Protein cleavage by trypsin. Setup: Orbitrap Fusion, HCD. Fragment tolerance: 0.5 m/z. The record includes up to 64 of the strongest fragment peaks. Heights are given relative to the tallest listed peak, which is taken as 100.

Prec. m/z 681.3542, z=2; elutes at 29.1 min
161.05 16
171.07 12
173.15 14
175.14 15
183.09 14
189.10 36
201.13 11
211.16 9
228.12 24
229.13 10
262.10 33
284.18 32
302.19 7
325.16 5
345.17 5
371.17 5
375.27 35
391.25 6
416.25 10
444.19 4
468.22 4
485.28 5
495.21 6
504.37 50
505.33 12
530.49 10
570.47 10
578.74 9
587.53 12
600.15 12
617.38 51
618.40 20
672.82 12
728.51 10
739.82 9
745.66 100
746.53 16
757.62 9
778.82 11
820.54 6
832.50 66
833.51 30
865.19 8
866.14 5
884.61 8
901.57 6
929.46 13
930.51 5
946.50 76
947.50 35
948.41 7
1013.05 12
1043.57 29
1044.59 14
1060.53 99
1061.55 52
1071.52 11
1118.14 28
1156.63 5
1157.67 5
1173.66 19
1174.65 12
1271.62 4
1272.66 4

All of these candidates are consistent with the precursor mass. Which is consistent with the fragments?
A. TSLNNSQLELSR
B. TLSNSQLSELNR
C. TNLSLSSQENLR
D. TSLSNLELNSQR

A, i.e. TSLNNSQLELSR.

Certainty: secure
Identified fragments: 745.66 (y_6); 1060.53 (y_9); 946.50 (y_8); 832.50 (y_7); 1061.55 (y_9 iso1); 617.38 (y_5); 504.37 (y_4); 189.10 (b_2); 375.27 (y_3); 947.50 (y_8 iso1); 262.10 (y_2); 284.18 (b_3-H2O); 833.51 (y_7 iso1); 1043.57 (y_9-NH3); 618.40 (y_5 iso1); 1173.66 (y_10); 746.53 (y_6 iso1); 161.05 (a_2); 175.14 (y_1); 1044.59 (y_9-NH3 iso1); 929.46 (y_8-NH3); 587.53 (y_10++); 1174.65 (y_10 iso1); 171.07 (b_2-H2O); 505.33 (y_4 iso1); 416.25 (b_4); 302.19 (b_3); 1156.63 (y_10-NH3); 930.51 (y_8-NH3 iso1); 1157.67 (y_10-NH3 iso1)